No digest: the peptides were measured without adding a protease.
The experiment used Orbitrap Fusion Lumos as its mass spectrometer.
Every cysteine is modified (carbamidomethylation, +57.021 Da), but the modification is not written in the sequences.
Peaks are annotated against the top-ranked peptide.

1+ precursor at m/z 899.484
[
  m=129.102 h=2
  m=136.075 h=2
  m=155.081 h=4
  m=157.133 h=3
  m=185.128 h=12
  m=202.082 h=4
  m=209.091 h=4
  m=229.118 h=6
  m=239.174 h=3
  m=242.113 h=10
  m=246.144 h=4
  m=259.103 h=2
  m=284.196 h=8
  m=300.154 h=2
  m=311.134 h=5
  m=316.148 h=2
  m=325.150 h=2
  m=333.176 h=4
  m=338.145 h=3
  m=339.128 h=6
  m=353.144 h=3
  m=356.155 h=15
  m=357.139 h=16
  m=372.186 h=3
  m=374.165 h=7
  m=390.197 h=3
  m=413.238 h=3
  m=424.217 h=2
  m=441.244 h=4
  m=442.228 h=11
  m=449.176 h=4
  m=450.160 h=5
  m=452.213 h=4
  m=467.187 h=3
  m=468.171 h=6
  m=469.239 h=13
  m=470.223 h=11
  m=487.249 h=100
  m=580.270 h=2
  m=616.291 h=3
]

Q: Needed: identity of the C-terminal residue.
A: It is leucine or isoleucine (L/I).

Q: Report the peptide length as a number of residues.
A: 9 residues in total.

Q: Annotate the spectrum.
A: 246.144 [y2 +NL], 333.176 [y3 +S], 390.197 [y4 +G], 487.249 [y5 +P], 616.291 [y6 +E], 185.128 [b2 +LA], 284.196 [b3 +V], 413.238 [b4 +E], 372.186 [y4-H2O], 469.239 [y5-H2O], 470.223 [y5-NH3], 157.133 [a2], 155.081 [int. PG], 202.082 [int. SN], 229.118 [int. VE], 242.113 [int. PGS], 259.103 [int. GSN], 300.154 [int. AVE], 356.155 [int. PGSN]

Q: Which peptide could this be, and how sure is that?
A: LAVEPGSNL
Match confidence: 0.99

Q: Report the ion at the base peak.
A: The ion y5 accounts for m/z 487.249: the last 5 residues (PGSNL), charge 1+.

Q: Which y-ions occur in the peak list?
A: y2, y3, y4, y5 and y6.